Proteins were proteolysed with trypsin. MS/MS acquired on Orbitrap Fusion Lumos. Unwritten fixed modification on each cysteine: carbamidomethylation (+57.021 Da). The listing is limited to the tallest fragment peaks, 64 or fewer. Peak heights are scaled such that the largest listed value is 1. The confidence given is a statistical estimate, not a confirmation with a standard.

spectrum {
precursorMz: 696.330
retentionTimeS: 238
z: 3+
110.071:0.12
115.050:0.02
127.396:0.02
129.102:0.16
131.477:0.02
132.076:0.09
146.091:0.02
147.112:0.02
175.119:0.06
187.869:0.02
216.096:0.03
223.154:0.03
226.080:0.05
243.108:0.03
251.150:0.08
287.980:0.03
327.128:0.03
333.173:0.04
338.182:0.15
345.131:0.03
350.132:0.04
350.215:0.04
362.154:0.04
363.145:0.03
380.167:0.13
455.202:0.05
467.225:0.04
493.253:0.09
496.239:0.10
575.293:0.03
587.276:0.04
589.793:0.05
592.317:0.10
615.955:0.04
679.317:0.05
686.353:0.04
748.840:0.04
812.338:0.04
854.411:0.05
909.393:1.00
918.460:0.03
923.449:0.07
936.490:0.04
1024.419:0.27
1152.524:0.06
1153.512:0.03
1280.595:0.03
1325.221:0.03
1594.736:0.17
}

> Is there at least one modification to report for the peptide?
No modifications to list.

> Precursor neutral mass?
The neutral mass is 2085.968 Da, from (m/z − 1.00728) × 3.

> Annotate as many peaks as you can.
175.119 -> y1, 338.182 -> y2, 467.225 -> y3, 812.338 -> y6, 909.393 -> y7, 455.202 -> y7++, 1024.419 -> y8, 1152.524 -> y9, 1594.736 -> y13, 854.411 -> y14++, 243.108 -> b2, 380.167 -> b3, 493.253 -> b4, 592.317 -> b5, 589.793 -> b10++, 226.080 -> b2-NH3, 362.154 -> b3-H2O, 363.145 -> b3-NH3, 575.293 -> b5-NH3, 216.096 -> int SQ, 223.154 -> int HL-CO, 251.150 -> int HL, 350.215 -> int HLV, 110.071 -> imm H

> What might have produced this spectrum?
NQHLVSQQKDPDTEEYR (prob. 0.99)

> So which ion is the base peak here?
m/z 909.393 is due to y7, that is, the last 7 residues (PDTEEYR), charge 1+.

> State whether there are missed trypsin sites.
n = 1; after K9.

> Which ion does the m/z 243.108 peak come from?
mz=243.108; ion=b2; description=the first 2 residues (NQ), charge 1+

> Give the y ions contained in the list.
y1, y2, y3, y6, y7, y8, y9, y13 and y14.